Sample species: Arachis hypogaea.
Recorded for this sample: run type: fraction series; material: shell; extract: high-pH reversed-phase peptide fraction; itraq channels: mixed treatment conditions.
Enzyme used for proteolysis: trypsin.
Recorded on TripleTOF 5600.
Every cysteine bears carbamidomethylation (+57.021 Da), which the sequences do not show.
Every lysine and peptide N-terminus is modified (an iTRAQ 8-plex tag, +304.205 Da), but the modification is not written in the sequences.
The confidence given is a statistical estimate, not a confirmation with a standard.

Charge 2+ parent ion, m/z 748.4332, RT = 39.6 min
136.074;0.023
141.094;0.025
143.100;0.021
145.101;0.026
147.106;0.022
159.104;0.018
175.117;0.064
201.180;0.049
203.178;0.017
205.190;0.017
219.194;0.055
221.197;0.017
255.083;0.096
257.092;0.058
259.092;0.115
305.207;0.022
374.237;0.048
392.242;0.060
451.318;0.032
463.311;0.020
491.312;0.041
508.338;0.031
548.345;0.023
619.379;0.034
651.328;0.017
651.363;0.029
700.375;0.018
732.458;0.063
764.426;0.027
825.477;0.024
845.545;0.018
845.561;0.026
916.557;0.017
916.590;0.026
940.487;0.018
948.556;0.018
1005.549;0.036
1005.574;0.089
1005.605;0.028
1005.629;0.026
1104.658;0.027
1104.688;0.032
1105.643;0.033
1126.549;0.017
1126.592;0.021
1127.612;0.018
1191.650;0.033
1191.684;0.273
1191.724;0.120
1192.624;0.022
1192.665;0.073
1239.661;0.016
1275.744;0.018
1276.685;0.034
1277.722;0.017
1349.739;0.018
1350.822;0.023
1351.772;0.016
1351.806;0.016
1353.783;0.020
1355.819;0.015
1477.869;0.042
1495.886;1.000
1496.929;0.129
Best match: SVGALIALYER
Chance of being right: 99%
Molecular formula: C61[13C]7H114N17[15N]O19
Mass error: -13.0 ppm
Explained intensity: 45%
Bond coverage: 8 of 10
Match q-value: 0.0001
Observed mass: 1494.852 Da
Fragment matches:
y1	175.117
y6	764.426
y8	948.556
y9	1005.574
y10	1104.658
b1	392.242
b2	491.312
b3	548.345
b4	619.379
b5	732.458
b6	845.545
b7	916.590
a2	463.311
prec	1495.886
Imm-Y	136.074